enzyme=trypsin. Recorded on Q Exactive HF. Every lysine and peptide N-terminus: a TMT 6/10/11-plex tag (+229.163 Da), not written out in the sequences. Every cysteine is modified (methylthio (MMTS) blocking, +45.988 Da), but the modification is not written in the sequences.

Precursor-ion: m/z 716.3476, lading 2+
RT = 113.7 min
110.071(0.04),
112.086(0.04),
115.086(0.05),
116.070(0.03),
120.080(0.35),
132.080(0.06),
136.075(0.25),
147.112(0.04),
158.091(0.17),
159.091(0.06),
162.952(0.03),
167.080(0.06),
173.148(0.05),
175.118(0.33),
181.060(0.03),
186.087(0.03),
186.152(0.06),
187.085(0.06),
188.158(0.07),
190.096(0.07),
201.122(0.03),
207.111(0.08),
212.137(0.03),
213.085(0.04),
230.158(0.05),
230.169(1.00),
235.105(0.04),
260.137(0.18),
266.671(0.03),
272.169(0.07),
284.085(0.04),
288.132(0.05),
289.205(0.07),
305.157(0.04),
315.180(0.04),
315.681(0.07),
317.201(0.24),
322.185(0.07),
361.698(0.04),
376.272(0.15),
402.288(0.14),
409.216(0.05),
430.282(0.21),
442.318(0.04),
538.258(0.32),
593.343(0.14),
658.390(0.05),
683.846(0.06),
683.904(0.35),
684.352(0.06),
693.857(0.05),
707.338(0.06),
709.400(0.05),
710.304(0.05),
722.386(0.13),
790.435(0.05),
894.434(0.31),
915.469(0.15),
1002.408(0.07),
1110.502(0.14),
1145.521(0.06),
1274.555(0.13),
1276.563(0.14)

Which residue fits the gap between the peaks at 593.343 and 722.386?
They sit 129.043 apart, and that matches glutamate (E) (residue mass 129.043).

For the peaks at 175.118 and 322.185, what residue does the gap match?
The interval measures 147.067 and matches phenylalanine (F), residue mass 147.068.

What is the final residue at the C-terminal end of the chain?
Residue: arginine (R).

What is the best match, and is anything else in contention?
SIYEGDESFR (confidence 99%)

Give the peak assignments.
175.118 = y1, 322.185 = y2, 409.216 = y3, 538.258 = y4, 710.304 = y6, 1002.408 = y8, 317.201 = b1, 430.282 = b2, 593.343 = b3, 722.386 = b4, 894.434 = b6, 1110.502 = b8, 158.091 = y1-NH3, 305.157 = y2-NH3, 289.205 = a1, 402.288 = a2, 707.338 = precursor-H2O²⁺, 207.111 = SF-CO internal, 235.105 = SF internal, 112.086 = R-NH3 immonium, 120.080 = F immonium, 136.075 = Y immonium, 230.169 = cleaved tag

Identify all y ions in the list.
y1, y2, y3, y4, y6 and y8.